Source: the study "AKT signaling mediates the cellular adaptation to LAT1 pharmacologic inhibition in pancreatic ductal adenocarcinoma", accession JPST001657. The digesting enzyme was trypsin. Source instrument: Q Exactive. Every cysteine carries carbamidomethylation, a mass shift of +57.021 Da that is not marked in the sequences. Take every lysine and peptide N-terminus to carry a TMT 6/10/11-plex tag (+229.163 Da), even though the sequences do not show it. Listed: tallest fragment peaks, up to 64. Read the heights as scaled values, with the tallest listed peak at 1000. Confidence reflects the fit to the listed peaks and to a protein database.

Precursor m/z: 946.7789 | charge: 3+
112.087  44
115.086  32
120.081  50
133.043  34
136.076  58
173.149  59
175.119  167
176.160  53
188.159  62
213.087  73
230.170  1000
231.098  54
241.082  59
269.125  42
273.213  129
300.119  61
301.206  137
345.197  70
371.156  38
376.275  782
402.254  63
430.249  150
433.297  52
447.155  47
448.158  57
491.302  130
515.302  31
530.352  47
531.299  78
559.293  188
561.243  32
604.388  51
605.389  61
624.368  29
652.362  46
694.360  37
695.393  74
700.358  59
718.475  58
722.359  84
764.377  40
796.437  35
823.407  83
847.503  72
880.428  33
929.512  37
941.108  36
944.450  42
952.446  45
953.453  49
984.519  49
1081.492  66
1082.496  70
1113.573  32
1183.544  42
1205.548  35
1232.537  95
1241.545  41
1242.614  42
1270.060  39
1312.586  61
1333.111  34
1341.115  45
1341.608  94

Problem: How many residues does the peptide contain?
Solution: 20 residues in total.

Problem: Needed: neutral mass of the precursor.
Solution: 2837.315 Da, from (m/z − 1.00728) × 3.

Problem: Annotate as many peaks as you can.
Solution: y1 +K 376.28, y2 +D 491.30, y4 +GF 695.39, y5 +T 796.44, y7 +ST 984.52, y8 +E 1113.57, y9 +E 1242.61, y11^2 +ER 764.38, b1 +A 301.21, b2 +E 430.25, b3 +E 559.29, b4 +Y 722.36, b5 +T 823.41, b6 +E 952.45, b7 +E 1081.49, a1 273.21, a2 402.25, a3 531.30, a4 694.36, prec-NH3^3 941.11, internal TE-H2O 213.09, internal TE 231.10, immonium R-NH3 112.09, immonium F 120.08, immonium Y 136.08, tag ion 230.17, b6 iso1 953.45, b7 iso1 1082.50

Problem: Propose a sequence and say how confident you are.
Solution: AEEYTEETEEREESTTGFDK
Reliability: near certain

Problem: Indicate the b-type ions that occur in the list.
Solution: b1, b2, b3, b4, b5, b6 and b7.

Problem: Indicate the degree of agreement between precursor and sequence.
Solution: Error in ppm: +0.6 (calculated m/z 946.7784).

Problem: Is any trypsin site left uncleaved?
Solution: Cleavage was missed after R11, for a total of 1.

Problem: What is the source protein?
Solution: Thyroid hormone receptor-associated protein 3 (THRAP3, Q9Y2W1), residues 792 to 811.